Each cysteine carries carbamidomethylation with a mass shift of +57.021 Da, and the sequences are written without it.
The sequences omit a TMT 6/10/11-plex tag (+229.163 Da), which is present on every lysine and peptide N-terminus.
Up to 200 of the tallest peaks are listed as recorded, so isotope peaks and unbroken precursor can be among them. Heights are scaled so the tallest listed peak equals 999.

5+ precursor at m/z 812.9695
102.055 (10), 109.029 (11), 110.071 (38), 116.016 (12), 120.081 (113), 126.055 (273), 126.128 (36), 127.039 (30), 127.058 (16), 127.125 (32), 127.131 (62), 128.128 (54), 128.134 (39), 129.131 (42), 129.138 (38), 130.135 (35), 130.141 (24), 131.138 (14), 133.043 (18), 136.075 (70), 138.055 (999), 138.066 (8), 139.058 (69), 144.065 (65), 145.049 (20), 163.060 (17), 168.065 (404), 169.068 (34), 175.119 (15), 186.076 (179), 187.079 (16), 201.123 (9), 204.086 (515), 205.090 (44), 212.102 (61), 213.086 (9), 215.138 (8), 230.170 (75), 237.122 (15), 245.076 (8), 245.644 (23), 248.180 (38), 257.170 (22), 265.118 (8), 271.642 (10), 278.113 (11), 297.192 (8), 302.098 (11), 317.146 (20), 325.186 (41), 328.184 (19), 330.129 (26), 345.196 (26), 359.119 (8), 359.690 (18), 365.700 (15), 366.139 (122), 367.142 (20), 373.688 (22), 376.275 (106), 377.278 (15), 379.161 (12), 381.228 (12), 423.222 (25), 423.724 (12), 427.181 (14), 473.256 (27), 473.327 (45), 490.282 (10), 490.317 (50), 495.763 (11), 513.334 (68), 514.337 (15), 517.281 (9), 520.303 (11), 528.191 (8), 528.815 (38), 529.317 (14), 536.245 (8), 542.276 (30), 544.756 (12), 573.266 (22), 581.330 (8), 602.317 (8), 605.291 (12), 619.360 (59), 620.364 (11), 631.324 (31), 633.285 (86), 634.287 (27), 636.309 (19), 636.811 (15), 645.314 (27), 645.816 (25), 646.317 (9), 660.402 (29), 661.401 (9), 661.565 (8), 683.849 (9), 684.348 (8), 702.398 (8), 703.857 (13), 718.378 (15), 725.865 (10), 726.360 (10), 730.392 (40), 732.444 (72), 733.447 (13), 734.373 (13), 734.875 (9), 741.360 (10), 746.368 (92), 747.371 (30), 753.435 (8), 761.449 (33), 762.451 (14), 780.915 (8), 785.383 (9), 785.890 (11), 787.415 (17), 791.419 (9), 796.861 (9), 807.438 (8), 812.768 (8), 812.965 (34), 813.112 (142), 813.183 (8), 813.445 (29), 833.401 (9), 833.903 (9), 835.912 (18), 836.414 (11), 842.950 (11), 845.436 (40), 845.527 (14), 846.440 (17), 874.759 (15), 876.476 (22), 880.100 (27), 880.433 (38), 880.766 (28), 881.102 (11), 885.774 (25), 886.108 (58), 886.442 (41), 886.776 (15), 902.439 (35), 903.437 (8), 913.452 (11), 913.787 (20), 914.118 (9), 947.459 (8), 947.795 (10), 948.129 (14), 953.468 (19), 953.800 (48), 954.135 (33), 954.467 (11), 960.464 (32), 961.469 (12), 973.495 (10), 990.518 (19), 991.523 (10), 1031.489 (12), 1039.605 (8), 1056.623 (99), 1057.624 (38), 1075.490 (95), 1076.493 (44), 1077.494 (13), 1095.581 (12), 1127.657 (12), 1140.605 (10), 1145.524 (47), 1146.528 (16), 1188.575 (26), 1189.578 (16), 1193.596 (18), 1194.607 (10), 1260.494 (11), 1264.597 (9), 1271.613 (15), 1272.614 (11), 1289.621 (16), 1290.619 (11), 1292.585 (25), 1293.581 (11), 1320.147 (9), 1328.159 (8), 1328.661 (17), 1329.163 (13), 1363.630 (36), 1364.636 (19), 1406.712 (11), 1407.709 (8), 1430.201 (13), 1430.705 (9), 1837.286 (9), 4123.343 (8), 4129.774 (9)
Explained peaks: 138.055 = HexNAc fragment, 204.086 = HexNAc, 168.065 = HexNAc-2H2O, 186.076 = HexNAc-H2O, 366.139 = HexHexNAc, 120.081 = imm F, 376.275 = y(1), 1075.490 = b(7), 746.368 = b(4), 633.285 = b(3), 230.170 = whole tag, 136.075 = imm Y, 139.058 = HexNAc fragment isotope, 513.334 = y(2), 144.065 = HexNAc fragment, 127.131 = reporter, 886.108 = Y0^3+ isotope, 128.128 = reporter, 953.800 = Y1^3+ isotope, 205.090 = HexNAc isotope, 1076.493 = b(7) isotope, 129.131 = reporter, 886.442 = Y0^3+ 2nd isotope, 845.436 = b(5), 128.134 = reporter, 110.071 = imm H, 129.138 = reporter, 126.128 = reporter, 130.135 = reporter, 169.068 = HexNAc-2H2O isotope, 954.135 = Y1^3+ 2nd isotope, 761.449 = y(4), 127.125 = reporter, 960.464 = b(6), 747.371 = b(4) isotope, 660.402 = y(3), 634.287 = b(3) isotope, 473.256 = b(2), 345.196 = b(1), 330.129 = internal VDD, 1188.575 = b(8), 885.774 = Y0^3+, 130.141 = reporter, 257.170 = y(2)^2+, 876.476 = y(5), 367.142 = HexHexNAc isotope, 990.518 = y(6), 953.468 = Y1^3+, 328.184 = internal IVD, 133.043 = imm C(cam), 846.440 = b(5) isotope, 1189.578 = b(8) isotope, 187.079 = HexNAc-H2O isotope, 1289.621 = b(9), 718.378 = a(4), 237.122 = internal TY-28, 377.278 = y(1) isotope, 1271.613 = b(9)-18, 514.337 = y(2) isotope, 886.776 = Y0^3+ 3rd isotope, 131.138 = reporter, 762.451 = y(4) isotope, 1077.494 = b(7) 2nd isotope, 734.373 = y(10)^2+, 381.228 = y(4)^2+, 605.291 = a(3), 379.161 = internal TYN, 961.469 = b(6) isotope, 495.763 = y(6)^2+, 1290.619 = b(9) isotope, 1272.614 = b(9)-18 isotope, 278.113 = internal YN, 954.467 = Y1^3+ 3rd isotope, 725.865 = y(10)-17^2+, 991.523 = y(6) isotope, 661.401 = y(3) isotope, 734.875 = y(10)^2+ isotope, 265.118 = internal TY, 215.138 = internal IT
Peptide: DQCIVDDITYNVNDTFHK with an N-glycan of about 1403 Da, composition not settled, taking the precursor as the M+2 isotope peak
Estimated probability: 90%

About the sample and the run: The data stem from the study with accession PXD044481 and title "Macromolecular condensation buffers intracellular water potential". The biological material was derived from Mus musculus. Conditions of this sample: material: primary lung fibroblasts; tmt channels: control, hypoosmotic, hyperosmotic, low temperature, high temperature (duplicates) mixed in one run. The protease used was trypsin. Acquisition details: instrument Q Exactive, fragmentation HCD.